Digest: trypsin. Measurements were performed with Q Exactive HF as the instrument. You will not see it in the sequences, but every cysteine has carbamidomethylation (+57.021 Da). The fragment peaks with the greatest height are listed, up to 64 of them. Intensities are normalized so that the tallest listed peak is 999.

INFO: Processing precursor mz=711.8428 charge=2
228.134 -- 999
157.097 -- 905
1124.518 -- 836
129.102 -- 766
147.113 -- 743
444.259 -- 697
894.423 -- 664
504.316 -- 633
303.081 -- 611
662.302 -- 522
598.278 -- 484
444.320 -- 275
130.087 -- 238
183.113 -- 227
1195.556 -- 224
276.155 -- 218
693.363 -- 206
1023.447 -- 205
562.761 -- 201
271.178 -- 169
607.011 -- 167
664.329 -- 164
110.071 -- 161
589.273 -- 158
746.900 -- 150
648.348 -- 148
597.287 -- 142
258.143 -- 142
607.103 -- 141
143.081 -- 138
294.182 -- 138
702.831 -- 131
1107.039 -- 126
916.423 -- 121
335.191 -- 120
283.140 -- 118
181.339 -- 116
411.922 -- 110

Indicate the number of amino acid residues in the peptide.
Length: 13 residues.

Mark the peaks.
129.102	a2
130.087	y1-17
143.081	int AA
147.113	y1
157.097	b2
228.134	b3
258.143	y2-18
276.155	y2
562.761	y9^2
589.273	y10-18^2
598.278	y10^2
662.302	y12^2
664.329	y5
702.831	p-18^2
894.423	y7
1124.518	y9
1195.556	y10

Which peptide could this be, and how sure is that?
VGAATETEMKEEK
Posterior probability: 0.99

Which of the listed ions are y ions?
y1, y2, y5, y7, y9, y10 and y12.